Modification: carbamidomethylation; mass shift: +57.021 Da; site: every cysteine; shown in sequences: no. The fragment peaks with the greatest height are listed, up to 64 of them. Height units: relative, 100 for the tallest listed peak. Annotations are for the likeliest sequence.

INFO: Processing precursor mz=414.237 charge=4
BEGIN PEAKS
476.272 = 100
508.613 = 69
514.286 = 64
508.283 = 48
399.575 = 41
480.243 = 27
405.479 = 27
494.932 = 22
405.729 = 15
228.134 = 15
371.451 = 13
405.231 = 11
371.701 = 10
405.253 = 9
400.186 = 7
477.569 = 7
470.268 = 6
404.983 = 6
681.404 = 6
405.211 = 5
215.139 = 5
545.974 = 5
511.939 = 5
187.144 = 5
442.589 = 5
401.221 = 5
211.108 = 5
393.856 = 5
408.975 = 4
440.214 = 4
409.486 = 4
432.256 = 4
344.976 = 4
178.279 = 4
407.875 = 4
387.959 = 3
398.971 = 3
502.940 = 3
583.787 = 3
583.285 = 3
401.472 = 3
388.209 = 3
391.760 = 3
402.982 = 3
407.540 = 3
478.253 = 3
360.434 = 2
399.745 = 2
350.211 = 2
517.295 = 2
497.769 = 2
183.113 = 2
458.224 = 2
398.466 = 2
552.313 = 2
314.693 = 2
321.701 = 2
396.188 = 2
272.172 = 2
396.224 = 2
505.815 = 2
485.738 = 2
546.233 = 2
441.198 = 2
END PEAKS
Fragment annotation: 432.256 -> y(3) +ERK | 321.701 -> y(5)++ +PI | 350.211 -> y(6)++ +G | 399.745 -> y(7)++ +V | 399.575 -> y(10)+++ +IRE | 442.589 -> y(11)+++ +E | 476.272 -> y(12)+++ +T | 514.286 -> y(13)+++ +N | 228.134 -> b(2) +LN | 458.224 -> b(4) +TE | 681.404 -> y(6)-H2O | 211.108 -> b(2)-NH3 | 440.214 -> b(4)-H2O | 441.198 -> b(4)-NH3 | 497.769 -> b(9)-H2O++
Call: LNTEIREVGPIERK [very high, 99%]
Chemical formula: C71H124N22O23 | Calculated mass: 1652.9210 Da | Intensity explained: 40% | Backbone bonds with an ion: 8 of 13 | Protein's organism: Mus musculus | Measured neutral mass: 1652.919 Da | Stretches of unproven order: I5-E7, P10-I11, E12-K14

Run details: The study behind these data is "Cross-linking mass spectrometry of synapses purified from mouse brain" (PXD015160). The material is from Mus musculus. Digested with trypsin. Spectra were recorded on LTQ Orbitrap using CID fragmentation.